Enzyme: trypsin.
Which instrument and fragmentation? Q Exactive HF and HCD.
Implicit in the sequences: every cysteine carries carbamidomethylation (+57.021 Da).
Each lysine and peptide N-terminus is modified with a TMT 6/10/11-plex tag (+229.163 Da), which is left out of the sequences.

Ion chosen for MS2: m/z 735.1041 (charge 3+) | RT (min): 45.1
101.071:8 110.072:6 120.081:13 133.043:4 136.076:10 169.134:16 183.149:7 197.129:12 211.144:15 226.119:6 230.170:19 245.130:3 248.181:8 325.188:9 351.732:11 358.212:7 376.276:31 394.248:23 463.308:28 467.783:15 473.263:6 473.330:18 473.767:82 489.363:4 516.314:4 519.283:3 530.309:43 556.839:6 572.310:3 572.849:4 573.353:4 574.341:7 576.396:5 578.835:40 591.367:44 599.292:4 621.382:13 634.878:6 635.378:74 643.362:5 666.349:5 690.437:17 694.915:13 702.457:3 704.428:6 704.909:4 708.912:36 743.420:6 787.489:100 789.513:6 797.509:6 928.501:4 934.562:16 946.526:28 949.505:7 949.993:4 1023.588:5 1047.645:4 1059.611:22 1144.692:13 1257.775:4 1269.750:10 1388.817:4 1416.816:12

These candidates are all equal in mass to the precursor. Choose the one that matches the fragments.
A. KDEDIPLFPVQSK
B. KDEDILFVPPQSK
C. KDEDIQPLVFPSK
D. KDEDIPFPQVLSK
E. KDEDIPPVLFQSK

Answer: A (KDEDIPLFPVQSK).

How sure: confident
Fragment assignments:
101.07  Imm-Q
120.08  Imm-F
169.13  int PV-CO
183.15  int IP-CO
197.13  int PV
211.14  int IP
230.17  tag ion
245.13  int FP
325.19  int PVQ
351.73  b2++
358.21  int PLF
376.28  y1
394.25  y5++
463.31  y2
467.78  y6++
473.77  b4++
530.31  b5++
572.85  y8++
573.35  y3-H2O
574.34  y3-NH3
578.84  b6++
591.37  y3
635.38  b7++
690.44  y4
702.46  b2
708.91  b8++
787.49  y5
934.56  y6
946.53  b4
1047.65  y7
1059.61  b5
1144.69  y8
1257.78  y9
1269.75  b7
1388.82  a8
1416.82  b8